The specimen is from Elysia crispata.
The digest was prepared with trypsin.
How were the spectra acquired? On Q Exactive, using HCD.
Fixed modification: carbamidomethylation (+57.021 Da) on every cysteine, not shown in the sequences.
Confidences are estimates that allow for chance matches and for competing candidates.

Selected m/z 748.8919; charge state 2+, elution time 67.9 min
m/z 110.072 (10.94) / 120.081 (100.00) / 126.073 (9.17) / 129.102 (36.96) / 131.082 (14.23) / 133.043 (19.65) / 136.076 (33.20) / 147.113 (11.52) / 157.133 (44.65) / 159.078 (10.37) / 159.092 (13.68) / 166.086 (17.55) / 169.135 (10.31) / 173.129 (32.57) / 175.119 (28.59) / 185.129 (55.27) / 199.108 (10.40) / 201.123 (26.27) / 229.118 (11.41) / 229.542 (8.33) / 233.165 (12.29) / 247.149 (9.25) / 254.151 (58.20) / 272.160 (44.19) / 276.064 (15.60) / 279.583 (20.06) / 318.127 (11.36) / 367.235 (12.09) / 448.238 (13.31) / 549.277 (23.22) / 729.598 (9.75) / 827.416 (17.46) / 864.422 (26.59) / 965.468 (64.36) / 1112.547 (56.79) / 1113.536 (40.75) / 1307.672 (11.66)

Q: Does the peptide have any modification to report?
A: Negative.

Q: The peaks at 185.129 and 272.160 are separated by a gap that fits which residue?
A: gap=87.031; residue=serine (S); residue mass=87.032

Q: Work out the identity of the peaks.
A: 175.119 y1, 448.238 y3, 549.277 y4, 864.422 y7, 965.468 y8, 1112.547 y9, 185.129 b2, 272.160 b3, 318.127 y2-NH3, 254.151 b3-H2O, 367.235 b4-H2O, 157.133 a2, 173.129 int. LS-CO, 201.123 int. LS, 120.081 imm. F, 133.043 imm. C(cam)

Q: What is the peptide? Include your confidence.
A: ALSLFTDSITLCR
Probability correct: 0.99

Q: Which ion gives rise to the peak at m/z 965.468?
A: The peak at m/z 965.468 comes from y8, that is, the last 8 residues (TDSITLCR), charge 1+.

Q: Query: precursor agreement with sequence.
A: Since the calculated m/z is 748.8925, the error works out to -0.8 ppm.

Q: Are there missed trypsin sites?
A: No missed sites.

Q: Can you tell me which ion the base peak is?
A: The annotation at m/z 120.081 is imm. F, which stands for the immonium ion of phenylalanine.